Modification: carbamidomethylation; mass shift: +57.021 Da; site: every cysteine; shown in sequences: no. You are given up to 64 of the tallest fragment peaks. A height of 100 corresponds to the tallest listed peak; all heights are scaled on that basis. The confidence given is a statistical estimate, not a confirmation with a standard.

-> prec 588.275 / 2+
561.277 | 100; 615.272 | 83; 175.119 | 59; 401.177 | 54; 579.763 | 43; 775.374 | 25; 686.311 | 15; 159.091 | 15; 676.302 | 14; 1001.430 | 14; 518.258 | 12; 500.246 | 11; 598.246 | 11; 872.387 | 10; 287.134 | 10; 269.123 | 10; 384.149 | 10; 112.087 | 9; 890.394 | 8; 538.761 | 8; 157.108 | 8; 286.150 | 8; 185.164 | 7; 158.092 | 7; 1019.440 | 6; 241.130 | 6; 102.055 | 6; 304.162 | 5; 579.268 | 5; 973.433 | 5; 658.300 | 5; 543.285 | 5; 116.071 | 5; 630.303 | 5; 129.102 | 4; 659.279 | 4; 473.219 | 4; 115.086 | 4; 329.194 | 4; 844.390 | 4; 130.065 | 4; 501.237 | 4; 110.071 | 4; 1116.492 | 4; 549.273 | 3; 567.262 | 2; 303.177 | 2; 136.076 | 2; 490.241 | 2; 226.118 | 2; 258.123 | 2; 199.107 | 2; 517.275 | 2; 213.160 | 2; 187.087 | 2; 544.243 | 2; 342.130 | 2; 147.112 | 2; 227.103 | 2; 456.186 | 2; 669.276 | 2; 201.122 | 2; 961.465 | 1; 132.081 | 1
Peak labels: 561.277 [y4]; 615.272 [b5]; 175.119 [y1]; 401.177 [b3]; 579.763 [p-NH3²⁺]; 775.374 [y6]; 686.311 [b6]; 159.091 [imm. W]; 676.302 [y5]; 1001.430 [b8]; 500.246 [b4]; 598.246 [b5-NH3]; 872.387 [b7]; 287.134 [y2-NH3]; 269.123 [b2-NH3]; 384.149 [b3-NH3]; 112.087 [imm. R-NH3]; 890.394 [y7]; 157.108 [y1-H2O]; 286.150 [b2]; 158.092 [y1-NH3]; 1019.440 [y8]; 102.055 [imm. E]; 304.162 [y2]; 579.268 [p-H2O²⁺]; 973.433 [a8]; 659.279 [y5-NH3]; 844.390 [a7]; 490.241 [y3]; 258.123 [internal AW]
Match: REDVN(+0.98)AWER (confident, 99%)
Molecular formula: C49H74N16O18; Calculated monoisotopic mass: 1174.5367 Da; Backbone bonds with an ion: 8 of 8; Species: Homo sapiens; Observed mass: 1174.535 Da; Order not fixed by the main ion series: none

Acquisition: Organism: Homo sapiens. Recorded for this sample: method: Q Exactive, LC-MS/MS. Digestion of the proteins employed trypsin. Fragmented using HCD.